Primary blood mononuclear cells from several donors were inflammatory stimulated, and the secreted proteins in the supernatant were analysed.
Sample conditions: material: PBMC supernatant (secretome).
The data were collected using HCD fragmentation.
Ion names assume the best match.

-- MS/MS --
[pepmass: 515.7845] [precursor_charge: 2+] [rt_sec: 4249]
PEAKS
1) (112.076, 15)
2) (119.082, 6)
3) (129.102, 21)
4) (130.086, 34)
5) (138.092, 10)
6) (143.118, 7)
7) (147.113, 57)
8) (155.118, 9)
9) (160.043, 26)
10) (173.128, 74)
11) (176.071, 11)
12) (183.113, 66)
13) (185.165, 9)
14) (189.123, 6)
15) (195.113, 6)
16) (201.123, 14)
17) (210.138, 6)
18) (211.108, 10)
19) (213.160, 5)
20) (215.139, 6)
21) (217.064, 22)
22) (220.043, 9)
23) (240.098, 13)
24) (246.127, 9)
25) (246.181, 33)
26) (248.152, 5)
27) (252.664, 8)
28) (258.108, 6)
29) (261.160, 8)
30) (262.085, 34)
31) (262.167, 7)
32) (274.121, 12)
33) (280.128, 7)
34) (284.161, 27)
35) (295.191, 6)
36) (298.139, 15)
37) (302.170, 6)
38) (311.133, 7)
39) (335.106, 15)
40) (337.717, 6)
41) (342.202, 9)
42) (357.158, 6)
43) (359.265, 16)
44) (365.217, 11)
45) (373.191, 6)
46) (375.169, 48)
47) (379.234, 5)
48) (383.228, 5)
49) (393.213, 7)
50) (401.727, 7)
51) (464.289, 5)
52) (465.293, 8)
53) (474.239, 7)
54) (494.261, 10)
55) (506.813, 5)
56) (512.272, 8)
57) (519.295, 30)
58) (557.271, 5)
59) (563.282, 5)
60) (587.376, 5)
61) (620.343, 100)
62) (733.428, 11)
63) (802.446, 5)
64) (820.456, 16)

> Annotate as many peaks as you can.
* 147.113 = y(1)
* 246.181 = y(2)
* 359.265 = y(3)
* 519.295 = y(4)
* 620.343 = y(5)
* 733.428 = y(6)
* 820.456 = y(7)
* 211.108 = b(2)
* 298.139 = b(3)
* 512.272 = b(5)
* 129.102 = y(1)-H2O
* 130.086 = y(1)-NH3
* 802.446 = y(7)-H2O
* 401.727 = y(7)-H2O++
* 280.128 = b(3)-H2O
* 393.213 = b(4)-H2O
* 494.261 = b(5)-H2O
* 183.113 = a(2)
* 173.128 = int. SL-CO
* 185.165 = int. LV-CO
* 201.123 = int. SL
* 213.160 = int. LV
* 215.139 = int. LT
* 246.127 = int. C(+57.02)L-CO
* 262.085 = int. TC(+57.02)
* 274.121 = int. C(+57.02)L
* 284.161 = int. SLT-H2O
* 302.170 = int. SLT
* 357.158 = int. LTC(+57.02)-H2O
* 373.191 = int. C(+57.02)LV
* 375.169 = int. LTC(+57.02)
* 474.239 = int. TC(+57.02)LV

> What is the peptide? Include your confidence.
(-17.03)-QVSLTC(+57.02)LVK
Confidence: very high

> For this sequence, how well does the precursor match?
The error is +1.5 ppm, given a calculated m/z of 515.7837.

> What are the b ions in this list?
b2, b3 and b5.